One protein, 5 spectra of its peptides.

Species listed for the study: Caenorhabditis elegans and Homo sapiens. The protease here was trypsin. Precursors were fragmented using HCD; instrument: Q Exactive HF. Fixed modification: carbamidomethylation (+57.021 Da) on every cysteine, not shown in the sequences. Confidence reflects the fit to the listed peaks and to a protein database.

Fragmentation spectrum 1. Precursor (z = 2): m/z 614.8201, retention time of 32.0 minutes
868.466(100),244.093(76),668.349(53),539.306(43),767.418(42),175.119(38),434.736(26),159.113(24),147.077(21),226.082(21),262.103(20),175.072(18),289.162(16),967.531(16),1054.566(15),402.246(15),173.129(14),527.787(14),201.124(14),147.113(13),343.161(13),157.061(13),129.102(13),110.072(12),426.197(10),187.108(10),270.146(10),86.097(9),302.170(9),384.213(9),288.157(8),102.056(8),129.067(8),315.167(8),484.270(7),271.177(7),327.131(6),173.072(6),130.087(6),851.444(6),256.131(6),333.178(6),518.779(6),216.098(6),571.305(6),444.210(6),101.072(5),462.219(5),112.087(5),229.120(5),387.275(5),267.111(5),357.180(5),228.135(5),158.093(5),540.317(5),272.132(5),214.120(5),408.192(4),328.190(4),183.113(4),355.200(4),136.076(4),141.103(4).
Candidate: SSSVTVEHINR
Estimated confidence: 99%
Peak labels:
mz,ion
175.119,y1 +R
289.162,y2 +N
402.246,y3 +I
539.306,y4 +H
668.349,y5 +E
767.418,y6 +V
384.213,y6^2
868.466,y7 +T
434.736,y7^2
967.531,y8 +V
484.270,y8^2
1054.566,y9 +S
527.787,y9^2
571.305,y10^2 +S
175.072,b2 +SS
262.103,b3 +S
462.219,b5 +VT
158.093,y1-NH3
272.132,y2-NH3
851.444,y7-NH3
518.779,y9-H2O^2
157.061,b2-H2O
244.093,b3-H2O
343.161,b4-H2O
444.210,b5-H2O
147.077,a2
159.113,int. SV-CO
173.129,int. VT-CO
183.113,int. VT-H2O
187.108,int. SV
201.124,int. VT
228.135,int. IN
229.120,int. VE
267.111,int. EH
270.146,int. SVT-H2O
288.157,int. SVT
86.097,imm. L/I
102.056,imm. E
110.072,imm. H
112.087,imm. R-NH3

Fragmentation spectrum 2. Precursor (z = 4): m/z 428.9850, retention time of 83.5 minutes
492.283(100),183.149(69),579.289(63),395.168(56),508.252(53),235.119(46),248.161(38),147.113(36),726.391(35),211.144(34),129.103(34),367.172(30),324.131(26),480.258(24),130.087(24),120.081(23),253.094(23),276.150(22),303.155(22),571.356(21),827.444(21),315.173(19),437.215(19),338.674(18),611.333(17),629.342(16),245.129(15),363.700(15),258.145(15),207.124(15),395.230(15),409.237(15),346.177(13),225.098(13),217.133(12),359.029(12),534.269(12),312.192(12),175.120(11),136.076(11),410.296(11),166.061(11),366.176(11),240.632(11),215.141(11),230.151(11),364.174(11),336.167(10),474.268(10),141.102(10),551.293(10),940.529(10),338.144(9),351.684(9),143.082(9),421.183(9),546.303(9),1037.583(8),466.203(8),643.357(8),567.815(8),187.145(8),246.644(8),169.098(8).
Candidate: AADHIAPPITPHPFTK
Estimated confidence: 99%
Peak labels:
mz,ion
147.113,y1 +K
248.161,y2 +T
395.230,y3 +F
492.283,y4 +P
246.644,y4^2
629.342,y5 +H
315.173,y5^2
726.391,y6 +P
363.700,y6^2
827.444,y7 +T
940.529,y8 +I
1037.583,y9 +P
567.815,y10^2 +P
143.082,b2 +AA
395.168,b4 +DH
508.252,b5 +I
579.289,b6 +A
338.674,b7^2 +P
129.103,y1-H2O
130.087,y1-NH3
230.151,y2-H2O
474.268,y4-H2O
367.172,a4
480.258,a5
551.293,a6
141.102,int. AP-CO
169.098,int. AP
183.149,int. PI-CO
187.145,int. IT-CO
207.124,int. PH-CO
211.144,int. PI
215.141,int. IT
217.133,int. PF-CO
225.098,int. DH-CO
235.119,int. PH
245.129,int. PF
253.094,int. DH
312.192,int. PIT
324.131,int. ADH
336.167,int. TPH
346.177,int. PFT
366.176,int. DHI
437.215,int. ADHI
546.303,int. PITPH
643.357,int. PPITPH
120.081,imm. F

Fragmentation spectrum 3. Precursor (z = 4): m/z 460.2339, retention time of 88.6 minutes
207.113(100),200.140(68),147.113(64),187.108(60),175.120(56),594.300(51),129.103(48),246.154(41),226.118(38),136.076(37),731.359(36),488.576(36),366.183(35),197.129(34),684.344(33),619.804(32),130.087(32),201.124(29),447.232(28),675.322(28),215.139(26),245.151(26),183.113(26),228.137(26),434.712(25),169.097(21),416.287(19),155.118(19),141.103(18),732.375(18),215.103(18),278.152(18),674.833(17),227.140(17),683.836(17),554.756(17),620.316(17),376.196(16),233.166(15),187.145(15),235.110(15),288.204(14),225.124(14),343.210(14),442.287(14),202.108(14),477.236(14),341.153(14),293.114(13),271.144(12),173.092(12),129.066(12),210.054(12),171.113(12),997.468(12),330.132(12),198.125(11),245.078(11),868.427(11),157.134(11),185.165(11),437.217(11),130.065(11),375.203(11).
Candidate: NLFPQLQEHHFANSR
Estimated confidence: 99%
Peak labels:
mz,ion
175.120,y1 +R
376.196,y3 +NS
447.232,y4 +A
594.300,y5 +F
731.359,y6 +H
366.183,y6^2
868.427,y7 +H
434.712,y7^2
997.468,y8 +E
619.804,y10^2 +LQ
683.836,y11^2 +Q
488.576,y12^3 +P
228.137,b2 +NL
375.203,b3 +F
554.756,y9-NH3^2
674.833,y11-H2O^2
675.322,y11-NH3^2
200.140,a2

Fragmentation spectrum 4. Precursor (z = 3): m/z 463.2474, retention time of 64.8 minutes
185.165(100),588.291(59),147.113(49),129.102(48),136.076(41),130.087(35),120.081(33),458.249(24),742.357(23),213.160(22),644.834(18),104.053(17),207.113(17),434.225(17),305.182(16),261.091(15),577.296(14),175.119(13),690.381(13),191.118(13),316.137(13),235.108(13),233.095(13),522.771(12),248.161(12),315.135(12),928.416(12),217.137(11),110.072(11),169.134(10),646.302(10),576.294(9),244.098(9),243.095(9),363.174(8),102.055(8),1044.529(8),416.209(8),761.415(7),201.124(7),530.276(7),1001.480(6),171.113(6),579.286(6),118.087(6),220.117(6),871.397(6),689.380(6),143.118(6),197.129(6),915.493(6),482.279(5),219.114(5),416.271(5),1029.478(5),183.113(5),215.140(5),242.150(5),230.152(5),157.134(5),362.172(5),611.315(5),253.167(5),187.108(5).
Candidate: VIMEIRPDEGTK
Estimated confidence: 99%
Peak labels:
mz,ion
147.113,y1 +K
248.161,y2 +T
305.182,y3 +G
434.225,y4 +E
646.302,y6 +PD
915.493,y8 +IR
458.249,y8^2
1044.529,y9 +E
522.771,y9^2
588.291,y10^2 +M
644.834,y11^2 +I
213.160,b2 +VI
129.102,y1-H2O
130.087,y1-NH3
230.152,y2-H2O
579.286,y10-H2O^2
185.165,a2
233.095,int. ME-CO
261.091,int. ME
530.276,int. MEIR
102.055,imm. E
104.053,imm. M

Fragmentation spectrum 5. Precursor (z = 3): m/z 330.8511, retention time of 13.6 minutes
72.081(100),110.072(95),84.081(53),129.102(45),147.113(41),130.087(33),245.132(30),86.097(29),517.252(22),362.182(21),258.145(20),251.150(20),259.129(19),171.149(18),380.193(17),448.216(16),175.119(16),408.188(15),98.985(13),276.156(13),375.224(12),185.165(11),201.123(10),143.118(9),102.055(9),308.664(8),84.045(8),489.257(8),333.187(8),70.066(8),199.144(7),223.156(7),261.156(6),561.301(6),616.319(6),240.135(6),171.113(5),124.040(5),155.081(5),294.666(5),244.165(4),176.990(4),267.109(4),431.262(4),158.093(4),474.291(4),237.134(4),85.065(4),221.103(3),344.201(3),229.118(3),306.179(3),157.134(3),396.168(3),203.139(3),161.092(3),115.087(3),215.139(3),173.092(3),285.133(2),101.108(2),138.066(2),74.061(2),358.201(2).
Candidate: HLEHVVEK
Estimated confidence: 99%
Peak labels:
mz,ion
147.113,y1 +K
74.061,y1^2
276.156,y2 +E
375.224,y3 +V
474.291,y4 +V
306.179,y5^2 +H
251.150,b2 +HL
380.193,b3 +E
517.252,b4 +H
259.129,b4^2
616.319,b5 +V
308.664,b5^2
358.201,b6^2 +V
129.102,y1-H2O
130.087,y1-NH3
258.145,y2-H2O
362.182,b3-H2O
223.156,a2
489.257,a4
171.149,int. VV-CO
199.144,int. VV
201.123,int. VE-CO
229.118,int. VE
237.134,int. HV
267.109,int. EH
72.081,imm. V
84.045,imm. E-H2O
84.081,imm. K-NH3
86.097,imm. L/I
101.108,imm. K
102.055,imm. E
110.072,imm. H

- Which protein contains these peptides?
  Fatty acid synthase (fasn-1, P91871, Caenorhabditis elegans).